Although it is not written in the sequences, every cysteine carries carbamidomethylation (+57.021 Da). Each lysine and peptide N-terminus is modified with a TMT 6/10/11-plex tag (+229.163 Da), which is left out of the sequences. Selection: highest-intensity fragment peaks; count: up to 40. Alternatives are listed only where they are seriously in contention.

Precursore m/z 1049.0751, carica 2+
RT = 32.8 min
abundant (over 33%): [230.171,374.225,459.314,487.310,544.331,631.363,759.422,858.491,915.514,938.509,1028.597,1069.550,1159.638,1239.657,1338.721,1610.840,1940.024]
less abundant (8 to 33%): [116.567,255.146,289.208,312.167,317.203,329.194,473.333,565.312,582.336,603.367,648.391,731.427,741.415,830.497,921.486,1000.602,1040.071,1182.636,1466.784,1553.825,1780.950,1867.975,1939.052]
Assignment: SGLGSQVGLMP[+15.9949]GSVGPVGPR
Certainty: 99%
Modified residues: oxidation on P11 | Elemental formula: C87[13C]4H154N25[15N]O28S | Monoisotopic mass: 2096.1251 Da | Error: +5.0 ppm | Intensity explained: 90% | Backbone bonds with an ion: 12 of 19 | Protein: Collagen alpha-2(V) chain (COL5A2, P05997) | Residues: 202-221 | Observed mass: 2096.136 Da | Order taken from the database: P11-V14, G15-V17, G18-R20
Labelled peaks:
| m/z | ion |
|---|---|
| 329.194 | y3 |
| 582.336 | y6 |
| 938.509 | y10 |
| 1069.550 | y11 |
| 1182.636 | y12 |
| 1239.657 | y13 |
| 1338.721 | y14 |
| 1466.784 | y15 |
| 1553.825 | y16 |
| 1610.840 | y17 |
| 1780.950 | y19 |
| 317.203 | b1 |
| 374.225 | b2 |
| 487.310 | b3 |
| 544.331 | b4 |
| 631.363 | b5 |
| 759.422 | b6 |
| 858.491 | b7 |
| 915.514 | b8 |
| 1028.597 | b9 |
| 1159.638 | b10 |
| 255.146 | y2-17 |
| 312.167 | y3-17 |
| 565.312 | y6-17 |
| 921.486 | y10-17 |
| 741.415 | b6-18 |
| 289.208 | a1 |
| 459.314 | a3 |
| 603.367 | a5 |
| 731.427 | a6 |
| 830.497 | a7 |
| 1000.602 | a9 |
| 1040.071 | p-18^2 |
| 230.171 | whole tag |

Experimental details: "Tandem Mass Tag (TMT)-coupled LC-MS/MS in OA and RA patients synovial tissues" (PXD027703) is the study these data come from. The origin of the sample is Homo sapiens. Sample conditions: run type: fraction series; material: synovial tissue; mixed groups: rheumatoid arthritis pools and osteoarthritis pools; extract: high pH reversed-phase peptide fraction. Digestion: trypsin. Acquisition details: instrument Q Exactive, fragmentation HCD.